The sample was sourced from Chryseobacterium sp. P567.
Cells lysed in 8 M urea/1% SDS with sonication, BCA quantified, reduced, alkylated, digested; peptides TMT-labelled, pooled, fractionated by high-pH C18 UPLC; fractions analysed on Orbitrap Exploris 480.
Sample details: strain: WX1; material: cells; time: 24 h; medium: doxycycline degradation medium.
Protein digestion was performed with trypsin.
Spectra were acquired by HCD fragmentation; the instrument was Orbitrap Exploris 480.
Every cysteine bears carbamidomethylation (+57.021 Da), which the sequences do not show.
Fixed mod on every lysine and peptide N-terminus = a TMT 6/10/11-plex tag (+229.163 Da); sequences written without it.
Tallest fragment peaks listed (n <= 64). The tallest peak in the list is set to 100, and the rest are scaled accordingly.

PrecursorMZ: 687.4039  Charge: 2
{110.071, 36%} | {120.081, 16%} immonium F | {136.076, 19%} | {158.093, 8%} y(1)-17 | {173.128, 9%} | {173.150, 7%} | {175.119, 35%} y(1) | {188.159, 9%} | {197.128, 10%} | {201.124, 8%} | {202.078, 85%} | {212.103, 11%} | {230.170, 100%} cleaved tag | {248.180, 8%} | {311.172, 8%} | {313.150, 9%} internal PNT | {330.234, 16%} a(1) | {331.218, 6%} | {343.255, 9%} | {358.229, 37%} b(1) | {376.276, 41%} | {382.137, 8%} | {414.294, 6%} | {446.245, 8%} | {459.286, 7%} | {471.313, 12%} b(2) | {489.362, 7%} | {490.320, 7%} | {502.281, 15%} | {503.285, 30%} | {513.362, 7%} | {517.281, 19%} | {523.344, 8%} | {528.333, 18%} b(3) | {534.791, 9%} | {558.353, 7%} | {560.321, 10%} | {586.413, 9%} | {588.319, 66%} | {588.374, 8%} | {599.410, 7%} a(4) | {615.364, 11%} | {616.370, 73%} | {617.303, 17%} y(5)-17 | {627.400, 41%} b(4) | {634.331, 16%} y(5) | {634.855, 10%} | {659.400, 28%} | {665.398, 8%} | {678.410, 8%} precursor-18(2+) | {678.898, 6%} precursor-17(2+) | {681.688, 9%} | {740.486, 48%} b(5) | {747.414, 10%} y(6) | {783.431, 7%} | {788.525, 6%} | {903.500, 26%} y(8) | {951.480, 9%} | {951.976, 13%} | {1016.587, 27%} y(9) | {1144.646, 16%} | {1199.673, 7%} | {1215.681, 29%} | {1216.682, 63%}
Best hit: QLGVIPNTFR [90%]
Modified residues: only the fixed ones
Elemental formula: C60[13C]4H105N16[15N]O16
Theoretical neutral mass: 1372.8030 Da
Precursor mass error: -7.1 ppm
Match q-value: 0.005
Order not shown by the fragments: P6-F9